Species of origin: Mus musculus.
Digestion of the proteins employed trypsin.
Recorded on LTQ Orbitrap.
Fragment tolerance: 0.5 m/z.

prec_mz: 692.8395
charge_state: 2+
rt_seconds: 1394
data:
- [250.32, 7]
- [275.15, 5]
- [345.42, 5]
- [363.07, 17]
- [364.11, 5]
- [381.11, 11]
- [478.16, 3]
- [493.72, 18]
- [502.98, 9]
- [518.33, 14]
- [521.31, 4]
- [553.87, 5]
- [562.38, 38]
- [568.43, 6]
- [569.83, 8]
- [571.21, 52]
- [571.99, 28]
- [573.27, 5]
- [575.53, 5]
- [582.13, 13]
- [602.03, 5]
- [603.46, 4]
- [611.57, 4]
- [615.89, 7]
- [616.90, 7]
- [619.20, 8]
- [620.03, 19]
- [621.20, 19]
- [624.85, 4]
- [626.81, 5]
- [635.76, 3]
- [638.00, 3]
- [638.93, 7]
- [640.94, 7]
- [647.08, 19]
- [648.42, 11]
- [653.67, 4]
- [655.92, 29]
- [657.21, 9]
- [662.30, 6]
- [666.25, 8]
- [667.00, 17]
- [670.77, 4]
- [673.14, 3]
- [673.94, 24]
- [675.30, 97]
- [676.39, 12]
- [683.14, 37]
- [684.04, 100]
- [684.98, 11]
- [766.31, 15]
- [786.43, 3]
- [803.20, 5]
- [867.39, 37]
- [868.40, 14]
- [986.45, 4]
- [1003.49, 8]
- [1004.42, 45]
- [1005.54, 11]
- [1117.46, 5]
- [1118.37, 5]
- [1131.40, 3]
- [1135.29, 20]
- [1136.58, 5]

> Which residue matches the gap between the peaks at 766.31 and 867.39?
The gap equals 101.08 and corresponds to threonine (T), which has a residue mass of 101.05.

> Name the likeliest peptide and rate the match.
* NEHHTALSNMPK(+6) (confidence 99%)

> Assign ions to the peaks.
{"y5": 582.13, "y7": 766.31, "y8": 867.39, "y9": 1004.42, "y10(2+)": 571.21, "y11(2+)": 635.76, "b4": 518.33, "b5": 619.20, "b7": 803.20, "b10": 1135.29, "y4-17": 478.16, "y10-18(2+)": 562.38, "b5-17": 602.03, "b6-17": 673.14, "b10-18": 1117.46, "a6": 662.30, "b3-18 or y3-18": 363.07, "y3 or b3": 381.11, "y9-18(2+) or b9-18(2+)": 493.72, "y9(2+) or b9(2+)": 502.98, "precursor-18(2+)": 684.04, "y8 isotope": 868.40, "y9 isotope": 1005.54}